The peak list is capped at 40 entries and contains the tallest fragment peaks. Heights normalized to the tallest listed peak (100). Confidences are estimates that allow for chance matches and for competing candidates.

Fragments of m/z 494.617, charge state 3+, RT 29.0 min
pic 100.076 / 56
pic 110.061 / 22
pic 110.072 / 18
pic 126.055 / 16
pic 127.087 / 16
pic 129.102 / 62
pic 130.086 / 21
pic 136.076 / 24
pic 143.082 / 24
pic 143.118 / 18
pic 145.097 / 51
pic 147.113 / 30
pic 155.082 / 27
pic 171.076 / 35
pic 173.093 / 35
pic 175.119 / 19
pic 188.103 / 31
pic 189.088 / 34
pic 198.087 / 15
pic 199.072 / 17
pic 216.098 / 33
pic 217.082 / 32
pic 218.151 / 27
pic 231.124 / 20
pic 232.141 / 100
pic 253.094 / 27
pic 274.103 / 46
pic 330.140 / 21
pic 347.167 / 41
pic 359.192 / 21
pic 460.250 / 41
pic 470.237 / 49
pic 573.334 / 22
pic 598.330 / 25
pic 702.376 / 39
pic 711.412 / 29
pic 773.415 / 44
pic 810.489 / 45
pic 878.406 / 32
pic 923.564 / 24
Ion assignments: Imm-H (110.072), y1-H2O (129.102), y1-NH3 (130.086), a2 (145.097), y1 (147.113), b2-H2O (155.082), b2 (173.093), y2 (218.151), int. SEG (274.103), y4 (470.237), y5 (598.330), y6 (711.412), y7 (810.489), y8 (923.564)
Proposed sequence: ATSEGIIVIKHDAK
Est. probability: 99%
Modified residues: none
Formula: C65H112N18O21
Theoretical neutral mass: 1480.8249 Da
Share of listed intensity explained: 38%
From protein: Elongation factor Ts (tsf, A0A0B7GS02)
Location: 55-68
Precursor neutral mass: 1480.829 Da
Residues the ladder does not order: A1-T2, S3-I6, H11-D12
Likely co-fragmented peptide: NTAEIIDGR, 2+, precursor 494.76. Ions: y1 (175.119), b2 (216.098), y2 (232.141), y3 (347.167), y4 (460.250), y5 (573.334), y6 (702.376), y7 (773.415)

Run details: The proteins underwent trypsin digestion. Which instrument? Q Exactive.